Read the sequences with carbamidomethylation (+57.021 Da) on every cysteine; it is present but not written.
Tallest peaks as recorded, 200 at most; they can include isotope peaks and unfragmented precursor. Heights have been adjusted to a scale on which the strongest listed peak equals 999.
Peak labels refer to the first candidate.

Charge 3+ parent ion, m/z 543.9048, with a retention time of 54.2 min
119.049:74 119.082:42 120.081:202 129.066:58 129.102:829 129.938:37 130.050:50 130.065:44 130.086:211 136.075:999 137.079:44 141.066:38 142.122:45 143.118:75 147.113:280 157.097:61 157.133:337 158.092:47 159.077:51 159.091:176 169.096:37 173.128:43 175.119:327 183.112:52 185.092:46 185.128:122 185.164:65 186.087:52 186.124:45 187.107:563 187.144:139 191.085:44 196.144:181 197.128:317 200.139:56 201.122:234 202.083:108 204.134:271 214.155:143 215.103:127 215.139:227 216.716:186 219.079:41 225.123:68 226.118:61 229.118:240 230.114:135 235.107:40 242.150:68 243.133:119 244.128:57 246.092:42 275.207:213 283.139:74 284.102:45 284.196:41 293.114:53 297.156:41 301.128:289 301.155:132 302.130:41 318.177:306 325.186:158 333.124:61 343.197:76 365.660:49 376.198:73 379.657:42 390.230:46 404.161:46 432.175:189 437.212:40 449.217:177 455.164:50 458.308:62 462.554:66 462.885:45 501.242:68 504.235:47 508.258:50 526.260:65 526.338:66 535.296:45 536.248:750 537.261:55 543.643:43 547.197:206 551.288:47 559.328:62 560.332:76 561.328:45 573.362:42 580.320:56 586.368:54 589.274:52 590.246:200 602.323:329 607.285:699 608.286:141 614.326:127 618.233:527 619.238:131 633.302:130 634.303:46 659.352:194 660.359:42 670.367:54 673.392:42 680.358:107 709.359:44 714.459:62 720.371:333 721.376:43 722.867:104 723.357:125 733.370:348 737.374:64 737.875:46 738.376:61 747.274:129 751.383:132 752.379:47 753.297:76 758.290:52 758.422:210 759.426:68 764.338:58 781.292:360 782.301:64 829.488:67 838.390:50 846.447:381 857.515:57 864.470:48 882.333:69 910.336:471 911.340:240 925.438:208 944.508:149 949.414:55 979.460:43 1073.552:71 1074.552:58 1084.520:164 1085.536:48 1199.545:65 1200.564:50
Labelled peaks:
147.113 y1
204.134 y2
318.177 y3
449.217 y4
536.248 y5
607.285 y6
720.371 y7
301.128 b2
547.197 b4
618.233 b5
781.292 b6
910.336 b7
129.102 y1-H2O
130.086 y1-NH3
186.124 y2-H2O
187.107 y2-NH3
589.274 y6-H2O
753.297 a6
333.124 int. SMN
404.161 int. ASMN
136.075 Y immonium
137.079 Y immonium M+1
302.130 b2 M+1
608.286 y6 M+1
619.238 b5 M+1
721.376 y7 M+1
782.301 b6 M+1
911.340 b7 M+1
Candidate peptides:
1. YHMDAYELASMNGK	very high, 99%
Modified residues: none
Chemical formula: C70H104N18O23S2
Calculated monoisotopic mass: 1628.6963 Da
Error: -2.3 ppm
Bonds covered: 11 of 13
Protein's organism: Streptococcus mutans
Precursor neutral mass: 1628.693 Da
Order taken from the database: Y1-H2, M3-D4
Further peaks fit a co-eluting peptide: YSRPEMANIWSEENKYR (4+), giving y1 175.119, y4 580.320, b5 633.302, y5 709.359, b6 764.338, y7 925.438, b8 949.414

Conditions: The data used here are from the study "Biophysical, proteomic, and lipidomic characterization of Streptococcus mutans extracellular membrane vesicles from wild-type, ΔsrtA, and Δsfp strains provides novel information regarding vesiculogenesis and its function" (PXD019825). The analysed material came from Streptococcus mutans serotype C. Proteins were proteolysed with trypsin. Source instrument: Q Exactive HF.